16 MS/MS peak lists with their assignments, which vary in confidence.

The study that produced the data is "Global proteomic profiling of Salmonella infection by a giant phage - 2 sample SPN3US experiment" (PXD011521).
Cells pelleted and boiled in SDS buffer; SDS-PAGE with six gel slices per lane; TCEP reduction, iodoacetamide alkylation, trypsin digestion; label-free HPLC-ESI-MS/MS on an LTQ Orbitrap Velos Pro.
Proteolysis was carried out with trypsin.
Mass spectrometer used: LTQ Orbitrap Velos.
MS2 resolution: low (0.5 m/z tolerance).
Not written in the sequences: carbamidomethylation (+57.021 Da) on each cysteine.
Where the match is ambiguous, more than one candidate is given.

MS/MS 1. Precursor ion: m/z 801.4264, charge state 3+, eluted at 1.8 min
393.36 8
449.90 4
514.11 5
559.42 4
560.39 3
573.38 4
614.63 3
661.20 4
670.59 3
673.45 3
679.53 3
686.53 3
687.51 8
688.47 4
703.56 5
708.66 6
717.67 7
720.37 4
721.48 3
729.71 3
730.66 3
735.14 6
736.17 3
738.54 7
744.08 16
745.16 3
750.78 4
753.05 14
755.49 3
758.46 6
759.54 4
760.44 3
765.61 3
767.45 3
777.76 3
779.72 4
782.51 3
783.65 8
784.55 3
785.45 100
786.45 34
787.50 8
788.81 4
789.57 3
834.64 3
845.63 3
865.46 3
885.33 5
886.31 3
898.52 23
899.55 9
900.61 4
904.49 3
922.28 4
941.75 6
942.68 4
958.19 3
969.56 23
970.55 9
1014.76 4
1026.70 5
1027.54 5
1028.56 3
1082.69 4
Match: FKESVESILGETLALPEALAER, 90%
Modified residues: none
Chemical formula: C107H176N26O36
Intensity explained: 54%
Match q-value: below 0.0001
Order not shown by the fragments: F1-E6, S7-T12, P16-E17, A18-R22
Fragment ions: 393.36 [y7++]; 559.42 [y5]; 720.37 [b6]; 744.08 [b14-H2O++]; 753.05 [b14++]; 785.45 [y7]; 786.45 [y7 M+1]; 898.52 [y8]; 899.55 [y8 M+1]; 969.56 [y9]; 970.55 [y9 M+1]; 1082.69 [y10]

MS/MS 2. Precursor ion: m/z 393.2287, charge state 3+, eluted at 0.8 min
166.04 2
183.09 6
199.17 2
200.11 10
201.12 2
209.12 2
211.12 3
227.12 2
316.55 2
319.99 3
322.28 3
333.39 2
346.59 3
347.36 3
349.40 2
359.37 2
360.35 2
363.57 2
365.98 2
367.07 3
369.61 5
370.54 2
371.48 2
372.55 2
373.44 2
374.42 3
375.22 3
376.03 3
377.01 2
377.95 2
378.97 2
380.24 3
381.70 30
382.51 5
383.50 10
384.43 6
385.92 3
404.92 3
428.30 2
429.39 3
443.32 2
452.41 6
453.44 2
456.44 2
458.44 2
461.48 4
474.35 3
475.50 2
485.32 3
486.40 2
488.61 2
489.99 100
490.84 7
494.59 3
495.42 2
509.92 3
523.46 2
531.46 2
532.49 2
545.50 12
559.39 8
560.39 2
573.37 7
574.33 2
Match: AQGLNVHLIGR, 80%
Fragment ions: 200.11 [b2]; 458.44 [y4]; 489.99 [y9++]; 545.50 [y10-NH3++]

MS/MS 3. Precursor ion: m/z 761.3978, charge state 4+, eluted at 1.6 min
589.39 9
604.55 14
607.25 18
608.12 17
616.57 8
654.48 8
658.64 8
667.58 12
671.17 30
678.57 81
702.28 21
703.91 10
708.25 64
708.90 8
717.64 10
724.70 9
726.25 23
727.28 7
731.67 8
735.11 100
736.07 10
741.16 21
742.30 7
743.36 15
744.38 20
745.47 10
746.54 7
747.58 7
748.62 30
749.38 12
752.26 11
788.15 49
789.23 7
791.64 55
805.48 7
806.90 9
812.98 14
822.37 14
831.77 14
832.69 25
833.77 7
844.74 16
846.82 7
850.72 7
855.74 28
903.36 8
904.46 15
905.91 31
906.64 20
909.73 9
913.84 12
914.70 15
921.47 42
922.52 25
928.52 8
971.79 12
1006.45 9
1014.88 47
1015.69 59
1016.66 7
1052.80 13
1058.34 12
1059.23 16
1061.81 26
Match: FINTMSQVPTITQLLPLPASEDDDLKR, 90%
Modified residues: none
Chemical formula: C134H220N34O44S
Intensity explained: 47%
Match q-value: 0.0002
Order not shown by the fragments: F1-M5, S6-Q7, P9-I11, P16-R27
Fragment ions: 607.25 [b5]; 678.57 [y12++]; 708.25 [y19+++]; 731.67 [b13++]; 735.11 [y13++]; 788.15 [b14++]; 791.64 [y14++]; 805.48 [b7-NH3]; 822.37 [b7]; 844.74 [b15++]; 855.74 [y15++]; 903.36 [b8-H2O]; 904.46 [b8-NH3]; 905.91 [y16++]; 921.47 [b8]; 922.52 [b8 M+1]; 1061.81 [y19++]

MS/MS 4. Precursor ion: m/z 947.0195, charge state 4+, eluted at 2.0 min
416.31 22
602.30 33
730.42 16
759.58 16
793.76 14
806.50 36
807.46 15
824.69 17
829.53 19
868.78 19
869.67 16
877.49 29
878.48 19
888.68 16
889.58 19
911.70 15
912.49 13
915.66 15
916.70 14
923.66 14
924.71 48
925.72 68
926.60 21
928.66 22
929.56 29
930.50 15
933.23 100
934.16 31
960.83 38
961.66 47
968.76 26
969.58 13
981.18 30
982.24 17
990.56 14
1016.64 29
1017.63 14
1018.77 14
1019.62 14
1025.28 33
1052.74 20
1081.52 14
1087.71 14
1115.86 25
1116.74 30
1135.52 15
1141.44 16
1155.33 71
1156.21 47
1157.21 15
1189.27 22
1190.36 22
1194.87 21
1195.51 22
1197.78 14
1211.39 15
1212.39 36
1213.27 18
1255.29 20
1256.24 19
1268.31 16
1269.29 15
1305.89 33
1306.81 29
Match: GKIDPILVSDPAQVATMLAPVLTGNDLILVQGAGNVGK, 90%
Modified residues: none
Chemical formula: C168H286N44O52S
Intensity explained: 27%
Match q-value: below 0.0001
Order not shown by the fragments: G1-S9, D10-P11, A12-A15, T16-M17, P20-L22, T23-G24, N25-L29, G32-K38
Fragment ions: 602.30 [y7]; 730.42 [y8]; 829.53 [y9]; 923.66 [b9]; 925.72 [b18++]; 933.23 [y19++]; 960.83 [b19++]; 968.76 [y20++]; 1025.28 [y21++]; 1115.86 [b22++]; 1135.52 [b11]; 1141.44 [y23++]; 1194.87 [b24++]

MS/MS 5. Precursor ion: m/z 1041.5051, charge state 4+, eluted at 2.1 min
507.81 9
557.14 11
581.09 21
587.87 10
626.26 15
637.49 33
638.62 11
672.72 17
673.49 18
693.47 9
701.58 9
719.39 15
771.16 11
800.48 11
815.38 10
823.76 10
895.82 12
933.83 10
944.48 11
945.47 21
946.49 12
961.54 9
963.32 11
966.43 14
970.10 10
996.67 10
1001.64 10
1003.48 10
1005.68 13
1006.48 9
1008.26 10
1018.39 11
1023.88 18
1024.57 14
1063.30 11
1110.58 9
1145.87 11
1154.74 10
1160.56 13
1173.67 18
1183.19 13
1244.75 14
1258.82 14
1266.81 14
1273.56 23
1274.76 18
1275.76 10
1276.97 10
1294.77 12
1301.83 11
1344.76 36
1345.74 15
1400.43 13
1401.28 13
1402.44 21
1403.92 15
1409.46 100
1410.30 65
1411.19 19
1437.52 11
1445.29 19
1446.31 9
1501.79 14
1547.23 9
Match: (+42.01)-M(+15.99)PYITGREPGLAGAVLDEADIYCGVIADGLHVDYANIR, 50%
Fragment ions: 637.49 [b11++]; 701.58 [b13++]; 1160.56 [b10]; 1273.56 [b11]; 1274.76 [b11 M+1]; 1344.76 [b12]; 1345.74 [b12 M+1]

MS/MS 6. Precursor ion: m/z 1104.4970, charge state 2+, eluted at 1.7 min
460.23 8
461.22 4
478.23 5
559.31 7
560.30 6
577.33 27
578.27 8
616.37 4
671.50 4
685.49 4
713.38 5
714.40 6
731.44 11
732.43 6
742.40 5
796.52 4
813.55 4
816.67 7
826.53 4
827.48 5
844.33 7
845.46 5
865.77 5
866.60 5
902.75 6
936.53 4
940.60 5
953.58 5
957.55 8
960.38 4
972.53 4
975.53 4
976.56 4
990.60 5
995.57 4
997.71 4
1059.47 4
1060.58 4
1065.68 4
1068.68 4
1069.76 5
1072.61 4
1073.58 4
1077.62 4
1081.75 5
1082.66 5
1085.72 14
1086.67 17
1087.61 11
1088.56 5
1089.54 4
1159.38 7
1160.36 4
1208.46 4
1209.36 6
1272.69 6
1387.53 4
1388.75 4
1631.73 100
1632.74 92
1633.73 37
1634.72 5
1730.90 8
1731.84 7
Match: NDTFVPFDYGYFAFVYDK, 90%
Modified residues: none
Chemical formula: C109H138N20O30
Intensity explained: 48%
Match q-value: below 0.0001
Order not shown by the fragments: N1-F4, P6-D8, Y9-F12, F14-K18
Fragment ions: 460.23 [b4-H2O]; 478.23 [b4]; 559.31 [b5-H2O]; 577.33 [b5]; 578.27 [b5 M+1]; 671.50 [y5]; 742.40 [y6]; 936.53 [b8]; 1272.69 [y10]; 1631.73 [y13]; 1632.74 [y13 M+1]; 1730.90 [y14]; 1731.84 [y14 M+1]

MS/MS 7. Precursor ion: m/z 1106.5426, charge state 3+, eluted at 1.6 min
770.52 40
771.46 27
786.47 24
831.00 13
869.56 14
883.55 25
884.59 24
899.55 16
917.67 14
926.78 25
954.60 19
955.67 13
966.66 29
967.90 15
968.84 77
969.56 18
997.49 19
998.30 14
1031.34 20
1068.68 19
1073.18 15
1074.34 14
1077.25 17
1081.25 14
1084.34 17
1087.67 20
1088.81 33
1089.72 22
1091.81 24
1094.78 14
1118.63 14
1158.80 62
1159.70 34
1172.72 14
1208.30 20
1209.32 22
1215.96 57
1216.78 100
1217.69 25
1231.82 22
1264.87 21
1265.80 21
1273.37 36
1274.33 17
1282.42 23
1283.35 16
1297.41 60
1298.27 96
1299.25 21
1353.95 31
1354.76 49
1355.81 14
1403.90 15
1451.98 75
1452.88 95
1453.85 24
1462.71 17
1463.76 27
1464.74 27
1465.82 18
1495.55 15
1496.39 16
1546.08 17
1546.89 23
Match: LLTSPVLYNGDLVVGDSEGYLHWIDVDDGR, 90%
Modified residues: none
Chemical formula: C149H225N37O49
Intensity explained: 23%
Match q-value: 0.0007
Order not shown by the fragments: L1-S4, G10-D11, L12-V14, G15-R30
Fragment ions: 869.56 [b8-H2O]; 917.67 [y16++]; 968.84 [y26+++]; 1073.18 [y19++]; 1158.80 [y21++]; 1215.96 [y22++]; 1297.41 [y23++]; 1353.95 [y24++]; 1403.90 [y25++]; 1451.98 [y26++]

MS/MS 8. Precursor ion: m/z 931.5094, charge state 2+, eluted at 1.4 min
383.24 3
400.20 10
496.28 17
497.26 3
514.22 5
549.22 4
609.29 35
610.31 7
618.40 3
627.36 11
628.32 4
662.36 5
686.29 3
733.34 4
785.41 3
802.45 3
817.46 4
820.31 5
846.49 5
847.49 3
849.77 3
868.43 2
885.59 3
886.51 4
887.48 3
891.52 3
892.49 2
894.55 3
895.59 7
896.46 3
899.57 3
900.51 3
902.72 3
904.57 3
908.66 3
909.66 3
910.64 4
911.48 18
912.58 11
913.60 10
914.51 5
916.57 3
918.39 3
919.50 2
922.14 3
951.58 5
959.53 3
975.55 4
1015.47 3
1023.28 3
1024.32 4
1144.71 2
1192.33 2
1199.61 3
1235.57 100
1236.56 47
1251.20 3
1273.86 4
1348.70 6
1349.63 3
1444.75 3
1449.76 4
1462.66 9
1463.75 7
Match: DIALTIPNLPADEVPVGK, 90%
Modified residues: none
Chemical formula: C84H140N20O27
Intensity explained: 66%
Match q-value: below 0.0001
Order not shown by the fragments: D1-I2, A3-L4, P7-L9, P10-D12, E13-V14, P15-K18
Fragment ions: 383.24 [y4-NH3]; 400.20 [y4]; 496.28 [b5-H2O]; 514.22 [b5]; 609.29 [b6-H2O]; 627.36 [b6]; 628.32 [y6]; 817.46 [y16++]; 820.31 [b8-H2O]; 911.48 [y9]; 912.58 [y9 M+1]; 951.58 [b9]; 1235.57 [y12]; 1236.56 [y12 M+1]; 1348.70 [y13]; 1349.63 [y13 M+1]; 1444.75 [b14-H2O]; 1449.76 [y14]; 1462.66 [b14]; 1463.75 [b14 M+1]

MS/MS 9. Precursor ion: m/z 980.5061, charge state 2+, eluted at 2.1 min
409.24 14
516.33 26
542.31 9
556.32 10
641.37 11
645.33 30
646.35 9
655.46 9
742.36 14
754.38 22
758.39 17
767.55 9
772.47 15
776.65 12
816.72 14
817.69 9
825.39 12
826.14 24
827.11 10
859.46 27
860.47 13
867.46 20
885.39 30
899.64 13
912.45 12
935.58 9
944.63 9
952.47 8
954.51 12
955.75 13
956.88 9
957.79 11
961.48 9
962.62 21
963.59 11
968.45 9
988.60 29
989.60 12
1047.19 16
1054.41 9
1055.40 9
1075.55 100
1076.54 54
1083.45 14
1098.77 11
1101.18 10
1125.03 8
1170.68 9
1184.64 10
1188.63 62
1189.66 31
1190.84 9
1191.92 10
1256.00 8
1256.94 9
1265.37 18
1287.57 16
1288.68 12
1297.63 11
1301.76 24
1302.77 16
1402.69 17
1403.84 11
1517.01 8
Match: VDDDLTLLSETLEEVLR, 99%
Modified residues: none
Chemical formula: C84H142N20O33
Intensity explained: 57%
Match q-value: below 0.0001
Order not shown by the fragments: V1-L5, E14-R17
Fragment ions: 516.33 [y4]; 645.33 [y5]; 646.35 [y5 M+1]; 754.38 [b7-H2O]; 758.39 [y6]; 772.47 [b7]; 859.46 [y7]; 860.47 [y7 M+1]; 867.46 [b8-H2O]; 885.39 [b8]; 954.51 [b9-H2O]; 988.60 [y8]; 989.60 [y8 M+1]; 1075.55 [y9]; 1076.54 [y9 M+1]; 1083.45 [b10-H2O]; 1184.64 [b11-H2O]; 1188.63 [y10]; 1189.66 [y10 M+1]; 1297.63 [b12-H2O]; 1301.76 [y11]; 1302.77 [y11 M+1]; 1402.69 [y12]; 1403.84 [y12 M+1]

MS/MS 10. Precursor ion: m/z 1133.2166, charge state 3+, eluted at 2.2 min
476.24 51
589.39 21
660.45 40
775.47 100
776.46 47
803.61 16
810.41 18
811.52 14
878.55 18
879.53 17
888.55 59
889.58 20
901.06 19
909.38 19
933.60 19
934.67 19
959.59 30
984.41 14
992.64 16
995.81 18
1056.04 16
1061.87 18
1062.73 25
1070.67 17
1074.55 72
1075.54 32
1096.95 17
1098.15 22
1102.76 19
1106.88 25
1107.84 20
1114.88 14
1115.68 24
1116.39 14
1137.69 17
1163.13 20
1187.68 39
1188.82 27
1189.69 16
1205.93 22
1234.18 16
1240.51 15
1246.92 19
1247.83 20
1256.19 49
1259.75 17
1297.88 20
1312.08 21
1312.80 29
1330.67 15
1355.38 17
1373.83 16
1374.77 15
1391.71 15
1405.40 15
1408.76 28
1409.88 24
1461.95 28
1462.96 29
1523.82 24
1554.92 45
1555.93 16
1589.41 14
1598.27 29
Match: IDSLFLDEGFGTLDSETLDAALDALDALNASGK, 90%
Modified residues: none
Chemical formula: C148H233N35O56
Intensity explained: 49%
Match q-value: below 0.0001
Order not shown by the fragments: I1-L6, G9-F10, T12-L13, S15-A20, N29-K33
Fragment ions: 476.24 [y5]; 589.39 [y6]; 660.45 [y7]; 775.47 [y8]; 776.46 [y8 M+1]; 888.55 [y9]; 889.58 [y9 M+1]; 933.60 [b8]; 959.59 [y10]; 995.81 [y20++]; 1070.67 [b20++]; 1074.55 [y11]; 1075.54 [y11 M+1]; 1102.76 [y22++]; 1137.69 [b10]; 1187.68 [y12]; 1188.82 [y12 M+1]; 1297.88 [y26++]; 1355.38 [y27++]; 1405.40 [b27++]; 1408.76 [b13]; 1409.88 [b13 M+1]; 1461.95 [b28++]; 1523.82 [b14]

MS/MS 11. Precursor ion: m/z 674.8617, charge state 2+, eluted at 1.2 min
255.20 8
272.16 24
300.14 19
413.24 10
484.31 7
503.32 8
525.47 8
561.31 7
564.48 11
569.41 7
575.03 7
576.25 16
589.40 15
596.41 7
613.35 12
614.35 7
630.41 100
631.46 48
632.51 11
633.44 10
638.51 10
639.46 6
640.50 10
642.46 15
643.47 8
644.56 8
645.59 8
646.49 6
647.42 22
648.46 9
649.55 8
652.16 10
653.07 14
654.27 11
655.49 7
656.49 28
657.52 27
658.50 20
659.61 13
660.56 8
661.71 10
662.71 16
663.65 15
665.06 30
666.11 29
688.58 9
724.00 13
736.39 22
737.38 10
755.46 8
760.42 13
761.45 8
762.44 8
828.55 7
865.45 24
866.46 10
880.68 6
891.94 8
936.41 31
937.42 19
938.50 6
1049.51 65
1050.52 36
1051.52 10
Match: WILAEFNQTVK, 99%
Modified residues: none
Chemical formula: C64H97N15O17
Intensity explained: 33%
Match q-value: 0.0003
Order not shown by the fragments: W1-I2, N7-K11
Fragment ions: 272.16 [a2]; 300.14 [b2]; 413.24 [b3]; 484.31 [b4]; 525.47 [y9++]; 589.40 [y5]; 613.35 [b5]; 736.39 [y6]; 737.38 [y6 M+1]; 760.42 [b6]; 761.45 [b6 M+1]; 865.45 [y7]; 866.46 [y7 M+1]; 936.41 [y8]; 937.42 [y8 M+1]; 1049.51 [y9]; 1050.52 [y9 M+1]

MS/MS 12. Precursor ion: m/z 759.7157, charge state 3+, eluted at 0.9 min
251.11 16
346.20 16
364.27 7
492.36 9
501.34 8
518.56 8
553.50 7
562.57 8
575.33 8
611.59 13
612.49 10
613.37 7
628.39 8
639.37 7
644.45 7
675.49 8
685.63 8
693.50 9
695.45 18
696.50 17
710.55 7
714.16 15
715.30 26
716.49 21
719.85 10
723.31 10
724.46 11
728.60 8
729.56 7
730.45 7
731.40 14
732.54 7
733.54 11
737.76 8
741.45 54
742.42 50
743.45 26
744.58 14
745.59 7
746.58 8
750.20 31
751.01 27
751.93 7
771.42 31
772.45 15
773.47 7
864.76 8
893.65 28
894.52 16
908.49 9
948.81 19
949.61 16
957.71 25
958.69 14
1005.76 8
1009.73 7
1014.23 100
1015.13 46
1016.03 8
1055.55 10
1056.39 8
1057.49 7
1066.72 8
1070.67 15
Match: HIIQGPMYDVSGAHPVNVTNK, 99%
Modified residues: none
Chemical formula: C100H157N29O30S
Intensity explained: 33%
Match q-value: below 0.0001
Order not shown by the fragments: G5-D9, V10-A13, P15-V16, N17-K21
Fragment ions: 251.11 [b2]; 346.20 [b3-H2O or y10+++]; 364.27 [b3]; 492.36 [b4]; 575.33 [y5]; 628.39 [b6-H2O]; 685.63 [b13++]; 714.16 [y20+++]; 771.42 [y7]; 772.45 [y7 M+1]; 893.65 [y17++]; 908.49 [y8]; 957.71 [y18++]; 1014.23 [y19++]; 1055.55 [b9]; 1056.39 [b9 M+1]; 1070.67 [y20++]

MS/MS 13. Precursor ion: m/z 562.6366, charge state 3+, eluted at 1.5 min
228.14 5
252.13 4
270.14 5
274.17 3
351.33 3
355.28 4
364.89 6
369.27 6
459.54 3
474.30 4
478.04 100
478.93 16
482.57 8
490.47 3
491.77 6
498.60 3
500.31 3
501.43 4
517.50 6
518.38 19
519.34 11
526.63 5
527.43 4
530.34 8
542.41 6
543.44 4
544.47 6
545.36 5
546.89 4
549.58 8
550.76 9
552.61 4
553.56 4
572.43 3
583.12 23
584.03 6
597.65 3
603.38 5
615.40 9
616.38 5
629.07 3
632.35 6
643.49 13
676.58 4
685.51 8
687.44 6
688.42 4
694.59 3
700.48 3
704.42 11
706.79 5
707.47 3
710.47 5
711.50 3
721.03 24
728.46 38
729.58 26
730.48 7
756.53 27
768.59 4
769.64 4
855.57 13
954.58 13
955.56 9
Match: NLALDLQTLTEEAVR, 90%
Modified residues: none
Chemical formula: C72H124N20O26
Intensity explained: 13%
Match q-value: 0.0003
Order not shown by the fragments: N1-L2, A3-L9, E12-A13
Fragment ions: 228.14 [b2]; 274.17 [y2]; 474.30 [y4]; 603.38 [y5]; 704.42 [y6]; 721.03 [y13-H2O++]; 756.53 [b14++]

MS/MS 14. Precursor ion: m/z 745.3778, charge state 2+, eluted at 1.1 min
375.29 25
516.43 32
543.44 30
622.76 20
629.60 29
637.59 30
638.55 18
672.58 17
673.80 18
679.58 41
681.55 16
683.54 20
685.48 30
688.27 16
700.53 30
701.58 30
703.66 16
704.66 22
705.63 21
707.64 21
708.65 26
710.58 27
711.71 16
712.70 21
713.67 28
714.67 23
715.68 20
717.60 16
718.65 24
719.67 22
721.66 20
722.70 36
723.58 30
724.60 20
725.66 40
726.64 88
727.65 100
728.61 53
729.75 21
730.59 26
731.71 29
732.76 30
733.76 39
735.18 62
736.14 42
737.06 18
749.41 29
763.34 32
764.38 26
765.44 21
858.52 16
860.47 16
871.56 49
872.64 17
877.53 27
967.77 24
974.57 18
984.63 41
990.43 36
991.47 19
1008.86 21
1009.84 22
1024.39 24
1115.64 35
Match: M(+15.99)NLMLQNLNNIR, 80%; or MNLM(+15.99)LQNLNNIR, 10%
Localization is not certain.
Fragment ions (top candidate): 375.29 [b3]; 516.43 [y4]; 871.56 [y7]; 872.64 [y7 M+1]; 974.57 [b8]; 984.63 [y8]; 1115.64 [y9]

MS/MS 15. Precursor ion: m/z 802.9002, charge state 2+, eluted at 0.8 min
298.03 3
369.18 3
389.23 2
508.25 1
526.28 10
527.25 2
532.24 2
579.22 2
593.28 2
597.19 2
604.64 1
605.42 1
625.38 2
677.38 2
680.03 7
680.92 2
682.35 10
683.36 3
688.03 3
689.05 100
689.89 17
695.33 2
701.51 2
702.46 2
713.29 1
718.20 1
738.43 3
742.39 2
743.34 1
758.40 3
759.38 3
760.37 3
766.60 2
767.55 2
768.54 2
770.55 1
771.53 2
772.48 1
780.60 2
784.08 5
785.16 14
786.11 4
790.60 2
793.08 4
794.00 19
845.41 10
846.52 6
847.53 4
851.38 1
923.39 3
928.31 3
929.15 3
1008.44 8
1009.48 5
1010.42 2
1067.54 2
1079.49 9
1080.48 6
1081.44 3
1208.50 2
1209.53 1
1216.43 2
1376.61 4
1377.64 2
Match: EVPAEAYYGVHTLR, 99%
Modified residues: none
Chemical formula: C73H109N19O22
Intensity explained: 62%
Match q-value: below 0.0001
Order not shown by the fragments: P3-A6, V10-H11, T12-R14
Fragment ions: 298.03 [a3]; 369.18 [a4]; 389.23 [y3]; 526.28 [y4 or b5]; 625.38 [y5]; 682.35 [y6]; 683.36 [y6 M+1]; 689.05 [y12++]; 738.43 [y13++]; 742.39 [b7-H2O]; 760.37 [b7]; 794.00 [precursor-H2O++]; 845.41 [y7]; 846.52 [y7 M+1]; 923.39 [b8]; 1008.44 [y8]; 1009.48 [y8 M+1]; 1079.49 [y9 or b10]; 1376.61 [y12]; 1377.64 [y12 M+1]

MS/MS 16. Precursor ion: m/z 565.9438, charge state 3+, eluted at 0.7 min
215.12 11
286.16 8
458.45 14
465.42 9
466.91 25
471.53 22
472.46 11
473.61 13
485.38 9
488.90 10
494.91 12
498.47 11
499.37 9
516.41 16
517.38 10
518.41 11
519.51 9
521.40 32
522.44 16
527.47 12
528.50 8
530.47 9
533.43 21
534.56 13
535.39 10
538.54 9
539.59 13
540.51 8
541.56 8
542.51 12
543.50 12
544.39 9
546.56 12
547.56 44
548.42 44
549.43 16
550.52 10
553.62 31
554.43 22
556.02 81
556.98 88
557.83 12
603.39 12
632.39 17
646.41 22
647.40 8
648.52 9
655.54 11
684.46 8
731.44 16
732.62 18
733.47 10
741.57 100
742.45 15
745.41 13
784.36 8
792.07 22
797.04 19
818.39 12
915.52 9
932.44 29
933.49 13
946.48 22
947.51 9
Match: LTDAGHQVENDEVIR, 98%
Modified residues: none
Chemical formula: C70H114N22O27
Intensity explained: 18%
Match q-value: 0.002
Order not shown by the fragments: D3-A4, G5-E9, V13-R15
Fragment ions: 215.12 [b2]; 516.41 [y4]; 533.43 [b10++]; 648.52 [y11++]; 655.54 [b12++]; 741.57 [y13++]; 745.41 [y6]; 792.07 [y14++]